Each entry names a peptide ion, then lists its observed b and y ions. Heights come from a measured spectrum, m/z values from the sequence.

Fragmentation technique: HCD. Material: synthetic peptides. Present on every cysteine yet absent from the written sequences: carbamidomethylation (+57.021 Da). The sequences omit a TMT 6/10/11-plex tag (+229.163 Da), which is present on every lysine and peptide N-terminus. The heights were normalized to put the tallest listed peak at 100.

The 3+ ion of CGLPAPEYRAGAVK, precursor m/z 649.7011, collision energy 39
mz=376.276 int=42 = y1
mz=390.201 int=25 = b1
mz=415.774 int=3 = y6(2+)
mz=447.222 int=47 = b2
mz=475.344 int=18 = y2
mz=497.306 int=100 = y7(2+)
mz=546.381 int=9 = y3
mz=560.306 int=92 = b3
mz=603.403 int=32 = y4
mz=610.353 int=13 = y9(2+)
mz=637.332 int=8 = b9(2+)
mz=645.872 int=4 = y10(2+)
mz=657.359 int=9 = b4
mz=674.440 int=38 = y5
mz=694.398 int=57 = y11(2+)
mz=728.396 int=54 = b5
mz=736.880 int=2 = b12(2+)
mz=750.940 int=3 = y12(2+)
mz=779.451 int=17 = y13(2+)
mz=786.414 int=3 = b13(2+)
mz=954.492 int=19 = b7
mz=993.604 int=4 = y7
mz=1219.700 int=4 = y9
mz=1387.790 int=10 = y11

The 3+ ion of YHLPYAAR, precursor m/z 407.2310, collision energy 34
mz=175.119 int=22 = y1
mz=246.156 int=4 = y2
mz=265.650 int=17 = b2(2+)
mz=289.158 int=25 = y5(2+)
mz=317.193 int=23 = y3
mz=393.234 int=57 = b1
mz=480.257 int=46 = y4
mz=530.292 int=100 = b2
mz=577.309 int=84 = y5
mz=643.377 int=8 = b3
mz=690.393 int=2 = y6

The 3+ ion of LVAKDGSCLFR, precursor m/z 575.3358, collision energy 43
mz=175.119 int=100 = y1
mz=322.187 int=12 = y2
mz=343.254 int=70 = b1
mz=435.271 int=7 = y3
mz=435.812 int=18 = b4(2+)
mz=442.323 int=37 = b2
mz=493.326 int=50 = b5(2+)
mz=513.360 int=17 = b3
mz=521.837 int=19 = b6(2+)
mz=565.353 int=39 = b7(2+)
mz=595.302 int=5 = y4
mz=606.324 int=4 = y8(2+)
mz=641.842 int=15 = y9(2+)
mz=645.368 int=35 = b8(2+)
mz=682.334 int=5 = y5
mz=691.377 int=18 = y10(2+)
mz=701.910 int=6 = b9(2+)
mz=739.356 int=95 = y6
mz=775.444 int=9 = b10(2+)
mz=854.383 int=13 = y7
mz=1282.677 int=2 = y9

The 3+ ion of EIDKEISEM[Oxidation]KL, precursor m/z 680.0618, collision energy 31
mz=537.316 int=100 = b5(2+)
mz=587.324 int=100 = b3
mz=593.858 int=50 = b6(2+)
mz=726.431 int=50 = y8(2+)

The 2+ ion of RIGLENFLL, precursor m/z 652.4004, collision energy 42
mz=132.102 int=6 = y1
mz=245.186 int=9 = y2
mz=335.234 int=4 = b4(2+)
mz=386.271 int=12 = b1
mz=399.755 int=48 = b5(2+)
mz=456.777 int=100 = b6(2+)
mz=530.311 int=23 = b7(2+)
mz=556.377 int=2 = b3
mz=586.853 int=3 = b8(2+)
mz=669.461 int=2 = b4
mz=798.503 int=10 = b5
mz=912.546 int=26 = b6
mz=1059.615 int=4 = b7

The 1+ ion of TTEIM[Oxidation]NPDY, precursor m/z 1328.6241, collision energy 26
mz=331.218 int=5 = b1
mz=394.161 int=4 = y3
mz=432.266 int=8 = b2
mz=508.204 int=2 = y4
mz=561.308 int=32 = b3
mz=674.392 int=56 = b4
mz=821.428 int=46 = b5
mz=935.471 int=100 = b6
mz=998.414 int=3 = y8
mz=1032.523 int=8 = b7
mz=1147.550 int=54 = b8

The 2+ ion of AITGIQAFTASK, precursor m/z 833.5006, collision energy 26
mz=301.207 int=65 = b1
mz=376.276 int=33 = y1
mz=414.291 int=93 = b2
mz=463.308 int=50 = y2
mz=515.339 int=59 = b3
mz=534.345 int=35 = y3
mz=572.361 int=36 = b4
mz=626.859 int=3 = y10(2+)
mz=635.393 int=47 = y4
mz=683.401 int=6 = y11(2+)
mz=685.445 int=92 = b5
mz=782.461 int=59 = y5
mz=813.503 int=63 = b6
mz=853.498 int=62 = y6
mz=884.540 int=52 = b7
mz=981.557 int=87 = y7
mz=1031.609 int=37 = b8
mz=1094.641 int=16 = y8
mz=1132.656 int=22 = b9
mz=1151.662 int=54 = y9
mz=1203.693 int=20 = b10
mz=1252.710 int=100 = y10
mz=1290.725 int=18 = b11
mz=1365.794 int=40 = y11

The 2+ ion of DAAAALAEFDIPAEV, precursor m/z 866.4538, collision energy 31
mz=247.129 int=10 = y2
mz=318.166 int=6 = y3
mz=345.197 int=3 = b1
mz=415.219 int=100 = y4
mz=487.271 int=7 = b3
mz=528.303 int=3 = y5
mz=558.308 int=12 = b4
mz=629.346 int=30 = b5
mz=742.430 int=35 = b6
mz=813.467 int=26 = b7
mz=942.509 int=26 = b8
mz=1089.578 int=7 = b9
mz=1204.605 int=77 = b10
mz=1317.689 int=35 = b11